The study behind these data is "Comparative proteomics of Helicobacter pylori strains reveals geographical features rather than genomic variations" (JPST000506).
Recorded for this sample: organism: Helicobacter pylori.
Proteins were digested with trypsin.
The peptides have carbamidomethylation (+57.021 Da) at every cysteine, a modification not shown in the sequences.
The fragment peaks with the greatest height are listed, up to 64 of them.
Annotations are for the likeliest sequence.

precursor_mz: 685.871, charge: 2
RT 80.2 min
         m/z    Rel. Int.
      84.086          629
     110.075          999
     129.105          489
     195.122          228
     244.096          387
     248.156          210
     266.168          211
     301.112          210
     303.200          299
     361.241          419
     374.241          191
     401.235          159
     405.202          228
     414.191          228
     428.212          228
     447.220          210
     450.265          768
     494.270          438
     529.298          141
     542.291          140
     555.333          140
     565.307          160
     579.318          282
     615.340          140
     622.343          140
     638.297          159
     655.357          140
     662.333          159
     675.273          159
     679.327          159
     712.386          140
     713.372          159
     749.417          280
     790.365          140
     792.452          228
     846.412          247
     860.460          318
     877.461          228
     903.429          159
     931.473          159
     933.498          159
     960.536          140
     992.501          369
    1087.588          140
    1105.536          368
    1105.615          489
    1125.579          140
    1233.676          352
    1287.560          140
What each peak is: 303.200 -> y3 +GVK; 450.265 -> y4 +F; 579.318 -> y5 +E; 749.417 -> y7 +GI; 877.461 -> y8 +Q; 992.501 -> y9 +D; 1233.676 -> y11 +KL; 494.270 -> b4; 622.343 -> b5 +Q; 792.452 -> b7 +GI; 1125.579 -> b10 +EFG; 860.460 -> y8-NH3; 1087.588 -> y10-H2O; 248.156 -> b2-H2O; 361.241 -> b3-H2O; 662.333 -> b6-NH3; 301.112 -> internal-DQG; 428.212 -> internal-QGIE; 447.220 -> internal-GIEF
Peptide: HKLDQGIEFGVK
Confidence: confident, 99%
Could also be: none found
Formula: C62H99N17O18
Matched intensity: 42%
Cleavages seen: 8 of 11
Observed mass: 1369.727 Da